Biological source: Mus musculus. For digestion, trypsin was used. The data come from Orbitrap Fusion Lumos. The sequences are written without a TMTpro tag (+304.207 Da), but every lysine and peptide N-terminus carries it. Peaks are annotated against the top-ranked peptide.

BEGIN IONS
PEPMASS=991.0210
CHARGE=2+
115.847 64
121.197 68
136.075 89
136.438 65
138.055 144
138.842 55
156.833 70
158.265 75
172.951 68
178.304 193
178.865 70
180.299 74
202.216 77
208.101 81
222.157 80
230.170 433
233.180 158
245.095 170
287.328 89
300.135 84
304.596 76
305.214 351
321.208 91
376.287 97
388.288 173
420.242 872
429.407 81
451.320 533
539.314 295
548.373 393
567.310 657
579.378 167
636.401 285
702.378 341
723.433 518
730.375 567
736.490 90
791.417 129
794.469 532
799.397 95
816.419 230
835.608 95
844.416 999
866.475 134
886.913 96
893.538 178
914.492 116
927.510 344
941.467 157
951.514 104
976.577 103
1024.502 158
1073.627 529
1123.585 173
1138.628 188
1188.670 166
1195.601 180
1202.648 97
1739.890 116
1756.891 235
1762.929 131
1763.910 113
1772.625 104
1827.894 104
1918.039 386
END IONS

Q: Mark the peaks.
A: y1+ = 451.320, y2+ = 579.378, y3+ = 636.401, y4+ = 723.433, y5+ = 794.469, y6+ = 893.538, b1+ = 420.242, b2+ = 567.310, b3+ = 730.375, b4+ = 844.416, b5+ = 941.467, y7-CH4SO+ = 976.577, y8-CH4SO+ = 1073.627, b6-CH4SO+ = 1024.502, a2+ = 539.314, a3+ = 702.378, a4+ = 816.419, internal-PM(+15.99) = 245.095, imm Y = 136.075, cleaved tag = 305.214

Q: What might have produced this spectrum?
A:
* DFYNPM(+15.99)VASGQK (99%)

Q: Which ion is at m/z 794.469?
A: The signal at m/z 794.469 corresponds to y5+, namely the last 5 residues (ASGQK), charge 1+.